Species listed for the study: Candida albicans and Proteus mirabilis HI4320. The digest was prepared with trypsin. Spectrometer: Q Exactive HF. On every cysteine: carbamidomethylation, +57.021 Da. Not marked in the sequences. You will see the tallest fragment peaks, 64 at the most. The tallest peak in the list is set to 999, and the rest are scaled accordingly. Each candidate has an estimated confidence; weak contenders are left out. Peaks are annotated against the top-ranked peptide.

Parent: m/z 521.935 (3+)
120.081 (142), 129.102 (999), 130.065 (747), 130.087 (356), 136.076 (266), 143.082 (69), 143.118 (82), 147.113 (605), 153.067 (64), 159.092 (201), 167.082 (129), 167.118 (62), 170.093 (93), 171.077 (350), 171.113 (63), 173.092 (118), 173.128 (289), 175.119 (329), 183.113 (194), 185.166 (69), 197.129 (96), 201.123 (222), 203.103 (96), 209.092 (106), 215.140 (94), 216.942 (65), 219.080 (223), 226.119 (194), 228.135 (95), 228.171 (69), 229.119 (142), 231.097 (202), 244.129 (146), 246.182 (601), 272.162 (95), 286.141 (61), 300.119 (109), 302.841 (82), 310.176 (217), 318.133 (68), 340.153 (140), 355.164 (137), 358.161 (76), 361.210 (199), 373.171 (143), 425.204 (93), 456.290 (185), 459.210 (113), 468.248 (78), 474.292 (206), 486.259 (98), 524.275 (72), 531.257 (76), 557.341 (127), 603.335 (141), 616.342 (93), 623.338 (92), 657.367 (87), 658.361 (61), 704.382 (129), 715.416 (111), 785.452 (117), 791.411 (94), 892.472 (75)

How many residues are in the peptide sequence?
13 residues long.

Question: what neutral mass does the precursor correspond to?
1562.783 Da = 3 × (m/z − 1.00728).

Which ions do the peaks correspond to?
147.113 y1+ +K; 246.182 y2+ +V; 361.210 y3+ +D; 474.292 y4+ +I; 603.335 y5+ +E; 704.382 y6+ +T; 791.411 y7+ +S; 229.119 b2+ +ID; 486.259 b4+ +KE; 129.102 y1-H2O+; 130.087 y1-NH3+; 228.171 y2-H2O+; 531.257 y9-NH3++; 468.248 b4-H2O+; 201.123 a2+; 300.119 internal STE-H2O; 318.133 internal STE; 340.153 internal EID-H2O; 355.164 internal DKE-H2O; 358.161 internal EID; 373.171 internal DKE; 459.210 internal TEID; 159.092 immonium W

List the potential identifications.
IDKEWTSTEIDVK
Conf.: 99%

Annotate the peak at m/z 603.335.
What appears at m/z 603.335 is y5+, namely the last 5 residues (EIDVK), charge 1+.

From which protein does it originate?
Exported protein (PMI3093, B4F0Q7, Proteus mirabilis), residues 116 to 128.

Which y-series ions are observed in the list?
y1, y2, y3, y4, y5, y6 and y7.